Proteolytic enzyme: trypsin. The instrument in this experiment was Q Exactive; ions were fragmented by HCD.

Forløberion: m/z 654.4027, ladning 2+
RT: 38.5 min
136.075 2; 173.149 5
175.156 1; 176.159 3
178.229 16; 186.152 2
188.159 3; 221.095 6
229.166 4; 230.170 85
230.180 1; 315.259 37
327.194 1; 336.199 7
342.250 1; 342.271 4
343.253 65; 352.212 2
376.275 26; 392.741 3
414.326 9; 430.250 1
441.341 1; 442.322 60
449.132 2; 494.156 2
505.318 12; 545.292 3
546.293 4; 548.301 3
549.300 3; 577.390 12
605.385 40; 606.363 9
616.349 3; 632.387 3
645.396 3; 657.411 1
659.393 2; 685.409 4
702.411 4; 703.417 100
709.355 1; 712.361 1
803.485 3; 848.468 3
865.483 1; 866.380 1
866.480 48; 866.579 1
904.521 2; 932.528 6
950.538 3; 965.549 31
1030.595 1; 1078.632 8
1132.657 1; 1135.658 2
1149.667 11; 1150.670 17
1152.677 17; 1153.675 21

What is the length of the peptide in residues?
Peptide length = 7 residues.

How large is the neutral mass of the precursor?
1306.791 Da [(m/z − 1.00728) × 2].

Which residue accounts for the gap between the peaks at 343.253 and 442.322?
The distance between the peaks is 99.069, which fits the residue mass of valine (V), 99.068.

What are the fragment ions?
376.275 [y1 +K[+229.1629]] | 505.318 [y2 +E] | 606.363 [y3 +T] | 703.417 [y4 +P] | 352.212 [y4++] | 866.480 [y5 +Y] | 965.549 [y6 +V] | 343.253 [b1 +[+229.1629]-I] | 442.322 [b2 +V] | 605.385 [b3 +Y] | 803.485 [b5 +PT] | 932.528 [b6 +E] | 685.409 [y4-H2O] | 848.468 [y5-H2O] | 315.259 [a1] | 414.326 [a2] | 577.390 [a3] | 645.396 [p-H2O++] | 136.075 [Imm-Y] | 230.170 [intact tag]

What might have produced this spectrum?
1. [+229.1629]-IVYPTEK[+229.1629], probability 99%

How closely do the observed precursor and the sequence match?
theoretical_mz=654.4024; error=+0.5 ppm.

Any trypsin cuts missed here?
None present.

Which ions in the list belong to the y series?
y1, y2, y3, y4, y5 and y6.

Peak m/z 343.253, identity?
Peak at m/z 343.253, assigned b1: the first residue (I), charge 1+.